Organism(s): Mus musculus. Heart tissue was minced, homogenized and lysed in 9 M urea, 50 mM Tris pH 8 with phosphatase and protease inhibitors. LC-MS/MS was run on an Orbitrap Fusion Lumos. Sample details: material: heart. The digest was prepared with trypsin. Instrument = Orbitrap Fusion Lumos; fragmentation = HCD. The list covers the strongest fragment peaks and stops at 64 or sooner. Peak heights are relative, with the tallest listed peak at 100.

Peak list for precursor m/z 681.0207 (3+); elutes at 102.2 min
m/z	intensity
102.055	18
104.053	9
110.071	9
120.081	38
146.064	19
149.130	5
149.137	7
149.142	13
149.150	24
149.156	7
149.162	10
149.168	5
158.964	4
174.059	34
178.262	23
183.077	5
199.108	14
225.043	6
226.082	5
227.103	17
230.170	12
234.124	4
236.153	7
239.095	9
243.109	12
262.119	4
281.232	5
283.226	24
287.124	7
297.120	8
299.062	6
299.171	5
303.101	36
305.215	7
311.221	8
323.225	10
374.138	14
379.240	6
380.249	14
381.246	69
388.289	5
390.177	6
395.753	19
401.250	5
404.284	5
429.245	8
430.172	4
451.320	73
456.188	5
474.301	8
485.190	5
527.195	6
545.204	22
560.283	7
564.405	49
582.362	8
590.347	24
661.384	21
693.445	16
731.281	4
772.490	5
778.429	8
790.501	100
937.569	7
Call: [Acetyl]-MEANGFGLQNFPELK[TMTpro]
How sure: secure
Runners-up: none
PTMs: acetylation on the N-terminus and a TMTpro tag on K15 | Monoisotopic mass: 2040.0311 Da | Precursor error: +4.5 ppm | Share of listed intensity explained: 56% | Cleavages seen: 9 of 14 | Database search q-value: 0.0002 | Order taken from the database: N4-G5, F6-N10
Peak assignments:
- 102.06: E immonium
- 104.05: M immonium
- 120.08: F immonium
- 146.06: a(1)
- 174.06: b(1)
- 199.11: int PE-CO
- 227.10: int PE
- 234.12: int NF-CO
- 243.11: int QN
- 262.12: int NF
- 299.17: int GLQ
- 303.10: b(2)
- 305.22: cleaved tag
- 374.14: b(3)
- 390.18: int QNF
- 395.75: y(4) 2+
- 451.32: y(1)
- 527.20: b(5)-H2O
- 545.20: b(5)
- 564.41: y(2)
- 693.45: y(3)
- 731.28: b(7)-H2O
- 772.49: y(4)-H2O
- 790.50: y(4)
- 937.57: y(5)